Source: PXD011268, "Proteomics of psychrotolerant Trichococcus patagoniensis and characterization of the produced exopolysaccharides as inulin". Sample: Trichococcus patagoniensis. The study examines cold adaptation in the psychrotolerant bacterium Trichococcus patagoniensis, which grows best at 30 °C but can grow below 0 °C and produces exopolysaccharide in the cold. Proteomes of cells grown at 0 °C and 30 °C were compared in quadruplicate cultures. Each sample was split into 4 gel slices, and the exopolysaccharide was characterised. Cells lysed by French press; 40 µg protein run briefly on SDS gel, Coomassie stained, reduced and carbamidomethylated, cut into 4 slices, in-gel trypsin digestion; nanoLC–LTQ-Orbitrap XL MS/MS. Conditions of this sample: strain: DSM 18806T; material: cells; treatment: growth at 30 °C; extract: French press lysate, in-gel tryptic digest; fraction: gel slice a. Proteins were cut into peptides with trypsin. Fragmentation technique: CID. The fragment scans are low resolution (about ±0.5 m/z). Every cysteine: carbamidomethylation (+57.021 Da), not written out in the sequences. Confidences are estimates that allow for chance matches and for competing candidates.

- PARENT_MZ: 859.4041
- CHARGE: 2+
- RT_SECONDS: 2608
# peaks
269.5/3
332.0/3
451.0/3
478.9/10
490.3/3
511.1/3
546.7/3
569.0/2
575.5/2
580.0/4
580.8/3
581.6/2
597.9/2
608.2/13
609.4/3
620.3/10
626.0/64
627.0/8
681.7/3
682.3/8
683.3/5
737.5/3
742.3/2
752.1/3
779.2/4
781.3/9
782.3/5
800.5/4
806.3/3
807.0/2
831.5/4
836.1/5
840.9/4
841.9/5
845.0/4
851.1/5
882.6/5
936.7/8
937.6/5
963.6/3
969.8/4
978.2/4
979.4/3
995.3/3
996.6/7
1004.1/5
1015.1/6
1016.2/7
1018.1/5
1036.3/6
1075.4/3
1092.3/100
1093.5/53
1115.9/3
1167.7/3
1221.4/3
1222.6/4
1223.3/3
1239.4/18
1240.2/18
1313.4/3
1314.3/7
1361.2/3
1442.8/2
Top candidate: DTDFFPLTVNYEEK - 99%
Theoretical neutral mass: 1716.7883 Da; Precursor mass error: +3.1 ppm; Backbone bonds with an ion: 8 of 13; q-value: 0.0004; Protein match: Polyribonucleotide nucleotidyltransferase (pnp, A0A2T5IRH4); Neutral mass: 1716.794 Da
Assignments:
y9: 1092.3
b5: 626.0
y9 M+1: 1093.5
y10: 1239.4
y10 M+1: 1240.2
b5-H2O: 608.2
b4: 478.9
y10 2+: 620.3
y6: 781.3
b5 M+1: 627.0
b9: 1036.3
y6 M+1: 782.3
b7: 836.1
y8-NH3: 978.2
y9 2+: 546.7
b3: 332.0
b11: 1313.4
y8-NH3 M+1: 979.4
y10-H2O: 1221.4
a4: 451.0
y8: 995.3
y9-NH3: 1075.4